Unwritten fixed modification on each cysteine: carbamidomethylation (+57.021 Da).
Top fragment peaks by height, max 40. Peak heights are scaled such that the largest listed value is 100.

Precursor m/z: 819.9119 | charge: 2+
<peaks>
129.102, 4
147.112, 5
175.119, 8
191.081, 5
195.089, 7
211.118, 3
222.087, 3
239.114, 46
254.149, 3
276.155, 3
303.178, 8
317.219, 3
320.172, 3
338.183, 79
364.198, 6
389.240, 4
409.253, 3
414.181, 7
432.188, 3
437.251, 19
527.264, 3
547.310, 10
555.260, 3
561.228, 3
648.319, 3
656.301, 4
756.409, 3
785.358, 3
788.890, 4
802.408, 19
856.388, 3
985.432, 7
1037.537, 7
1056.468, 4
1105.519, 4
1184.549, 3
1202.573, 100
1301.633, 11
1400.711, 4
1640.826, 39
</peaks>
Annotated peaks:
147.112 y1 +K
648.319 y6
1105.519 y10
1202.573 y11 +P
1301.633 y12 +V
1400.711 y13 +V
239.114 b2 +TH
338.183 b3 +V
437.251 b4 +V
129.102 y1-H2O
320.172 b3-H2O
211.118 a2
409.253 a4
555.260 int(PPCTV)
Possible peptides:
  THVVPPCTVTEAEAK: highly likely
Formula: C70H115N19O24S | Theoretical neutral mass: 1637.8083 Da | Explained intensity: 62% | Backbone bonds with an ion: 6 of 14 | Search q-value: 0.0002 | Source protein: 5-aminovalerate aminotransferase DavT (davT2, A0ABY3Z3T2) | Location: 420-434 | Observed mass: 1637.809 Da

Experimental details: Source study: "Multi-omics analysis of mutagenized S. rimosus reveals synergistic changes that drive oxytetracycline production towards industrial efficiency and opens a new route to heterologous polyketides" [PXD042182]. Taxonomy: Streptomyces rimosus subsp. rimosus. Experimental condition: material: cells. Digestion was done with trypsin. Measured on Q Exactive HF. Note that fragments of known charge are reported as if singly charged.